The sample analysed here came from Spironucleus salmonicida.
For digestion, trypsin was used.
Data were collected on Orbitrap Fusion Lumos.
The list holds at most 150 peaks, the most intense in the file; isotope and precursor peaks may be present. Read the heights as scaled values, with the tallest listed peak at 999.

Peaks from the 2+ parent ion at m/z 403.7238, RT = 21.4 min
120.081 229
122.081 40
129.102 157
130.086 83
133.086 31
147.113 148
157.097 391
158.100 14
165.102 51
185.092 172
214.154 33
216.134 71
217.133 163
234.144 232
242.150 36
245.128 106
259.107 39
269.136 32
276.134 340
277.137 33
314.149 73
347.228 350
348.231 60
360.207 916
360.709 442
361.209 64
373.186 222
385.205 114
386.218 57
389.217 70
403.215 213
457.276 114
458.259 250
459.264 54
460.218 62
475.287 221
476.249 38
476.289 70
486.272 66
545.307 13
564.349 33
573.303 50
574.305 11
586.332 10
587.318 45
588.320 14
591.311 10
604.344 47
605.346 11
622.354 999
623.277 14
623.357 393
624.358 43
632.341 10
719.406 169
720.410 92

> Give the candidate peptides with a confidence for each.
SPFQLSK, 99%

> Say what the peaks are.
120.081  imm(F)
129.102  y1-18
130.086  y1-17
147.113  y1
157.097  a2
158.100  a2 M+1
185.092  b2
214.154  int(QL-28)
216.134  y2-18
217.133  int(PF-28)
234.144  y2
242.150  int(QL)
245.128  int(PF)
276.134  int(FQ)
277.137  int(FQ) M+1
314.149  b3-18
347.228  y3
348.231  y3 M+1
360.207  y6(2+)
360.709  y6(2+) M+1
361.209  y6(2+) M+2
373.186  int(PFQ)
389.217  int(FQL)
457.276  y4-18
458.259  y4-17
459.264  y4-17 M+1
460.218  b4
475.287  y4
476.249  int(FQLS)
476.289  y4 M+1
486.272  int(PFQL)
545.307  a5
573.303  b5
574.305  b5 M+1
604.344  y5-18
605.346  y5-18 M+1
622.354  y5
623.357  y5 M+1
624.358  y5 M+2
719.406  y6
720.410  y6 M+1

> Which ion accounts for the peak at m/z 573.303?
Ion b5 is the peak at m/z 573.303: the first 5 residues (SPFQL), charge 1+.

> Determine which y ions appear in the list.
y1, y2, y3, y4, y5 and y6.

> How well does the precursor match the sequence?
The mass error is -0.4 ppm, as the calculated m/z is 403.7240.

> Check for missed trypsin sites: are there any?
There are none.